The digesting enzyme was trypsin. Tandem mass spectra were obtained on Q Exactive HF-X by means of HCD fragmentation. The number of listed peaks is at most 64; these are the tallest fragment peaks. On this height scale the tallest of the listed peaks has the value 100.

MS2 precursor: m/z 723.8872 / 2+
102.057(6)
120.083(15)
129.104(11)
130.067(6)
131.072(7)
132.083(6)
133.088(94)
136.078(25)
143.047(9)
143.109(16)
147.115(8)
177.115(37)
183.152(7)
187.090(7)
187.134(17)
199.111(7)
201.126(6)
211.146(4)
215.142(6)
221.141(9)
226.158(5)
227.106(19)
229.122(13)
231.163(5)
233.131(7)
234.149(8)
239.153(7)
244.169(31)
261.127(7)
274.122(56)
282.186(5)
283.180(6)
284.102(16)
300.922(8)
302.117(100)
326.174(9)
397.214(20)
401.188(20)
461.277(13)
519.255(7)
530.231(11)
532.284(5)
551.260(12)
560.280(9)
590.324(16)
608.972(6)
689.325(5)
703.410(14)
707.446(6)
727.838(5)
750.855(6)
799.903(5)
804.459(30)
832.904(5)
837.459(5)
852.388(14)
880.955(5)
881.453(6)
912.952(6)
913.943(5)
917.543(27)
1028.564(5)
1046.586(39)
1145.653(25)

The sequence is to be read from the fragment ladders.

Taking the precursor at m/z 723.8872 with its charge of 2+, we get a neutral mass of 1445.760 Da.

The y series goes from the C-terminus, and its starting value is water plus a proton (19.018):
y1 147.115: +128.097 = K
y2 234.149: +87.034 = S
y4 461.277: +227.128 = perhaps A + R, or L/I + N, or Q + V (order unknown)
y5 590.324: +129.047 = E
y6 703.410: +113.086 = L/I
y7 804.459: +101.049 = T
y8 917.543: +113.084 = L/I
y9 1046.586: +129.043 = E
y10 1145.653: +99.067 = V
The gap from the last y ion to the whole peptide (MH+) is 301.11, which corresponds to perhaps D + W (order unknown)

b ions in order from the N-terminus, measured from a proton (1.007):
b2 302.117: +301.110 = perhaps D + W (order unknown)
b3 401.188: +99.071 = V
b4 530.231: +129.043 = E

The steps fix {301.110}VELTLE{227.128}SK, where a mass stands for residues that they leave open. Mass does not tell L from I, so L stands for either.

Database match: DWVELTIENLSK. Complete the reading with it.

301.110: DW, 301.106 by calculation
227.128: NL, 227.127 by calculation
Its calculated mass is 1445.740 Da, and the precursor gives 1445.760.

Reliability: 99%
What each peak is: 302.117 b2 | 274.122 a2 | 1046.586 y9 | 804.459 y7 | 917.543 y8 | 1145.653 y10 | 401.188 b3 | 590.324 y5 | 703.410 y6 | 461.277 y4 | 229.122 internal VE | 530.231 b4 | 129.104 y1-H2O | 147.115 y1 | 234.149 y2 | 201.126 internal LS | 102.057 imm E | 215.142 internal LT